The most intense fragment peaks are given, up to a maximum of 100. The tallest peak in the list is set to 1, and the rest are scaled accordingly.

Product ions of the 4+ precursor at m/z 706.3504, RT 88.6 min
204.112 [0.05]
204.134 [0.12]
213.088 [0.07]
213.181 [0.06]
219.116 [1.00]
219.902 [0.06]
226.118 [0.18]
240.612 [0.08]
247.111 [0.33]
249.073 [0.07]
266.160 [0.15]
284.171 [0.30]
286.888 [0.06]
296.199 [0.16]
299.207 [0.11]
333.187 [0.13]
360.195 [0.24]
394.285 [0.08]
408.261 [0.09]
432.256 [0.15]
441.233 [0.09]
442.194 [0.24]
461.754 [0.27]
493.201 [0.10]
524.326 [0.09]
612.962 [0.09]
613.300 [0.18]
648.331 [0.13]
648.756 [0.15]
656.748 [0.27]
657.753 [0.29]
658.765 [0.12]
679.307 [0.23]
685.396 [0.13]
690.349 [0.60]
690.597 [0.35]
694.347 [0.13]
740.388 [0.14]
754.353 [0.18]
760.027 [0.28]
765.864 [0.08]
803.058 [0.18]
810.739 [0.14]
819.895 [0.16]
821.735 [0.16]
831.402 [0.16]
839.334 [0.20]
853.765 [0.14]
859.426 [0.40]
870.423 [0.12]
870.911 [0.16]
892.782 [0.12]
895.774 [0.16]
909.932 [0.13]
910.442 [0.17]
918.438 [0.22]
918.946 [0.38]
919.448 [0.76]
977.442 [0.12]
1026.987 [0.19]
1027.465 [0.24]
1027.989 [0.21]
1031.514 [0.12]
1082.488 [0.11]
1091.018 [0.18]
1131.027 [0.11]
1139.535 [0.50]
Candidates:
- M(ox)VLGKPQTDPTLEW(diox)FLSHC(cam)HIHK, probability 85%
Mass error: +1.6 ppm | Share of listed intensity explained: 65% | Cleavages seen: 13 of 22 | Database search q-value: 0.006
Explained peaks: int. DP (213.088), a2 (219.116), int. PQ (226.118), b2 (247.111), y2-H2O (266.160), y2 (284.171), b3-CH4SO (296.199), int. LGK (299.207), b3 (360.195), int. PTLE (441.233), int. PQTD (442.194), y14 3+ (612.962), y14 3+ isotope (613.300), precursor-CH4SO 4+ (690.349), precursor-CH4SO 4+ isotope (690.597), y5 (694.347), y11-H2O 2+ (754.353), y18 3+ (760.027), y12 2+ (819.895), y20 3+ (821.735), y6 (831.402), y21 3+ (859.426), y13 2+ (870.423), y14-H2O 2+ (909.932), y14-NH3 2+ (910.442), y7 (918.438), y14 2+ (918.946), y14 2+ isotope (919.448), y16 2+ (1026.987), y8 (1031.514), y17-NH3 2+ (1082.488), y17 2+ (1091.018), y18-NH3 2+ (1131.027), y18 2+ (1139.535)

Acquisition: Proteolysis: trypsin. Spectra from Q Exactive, fragmentation method HCD.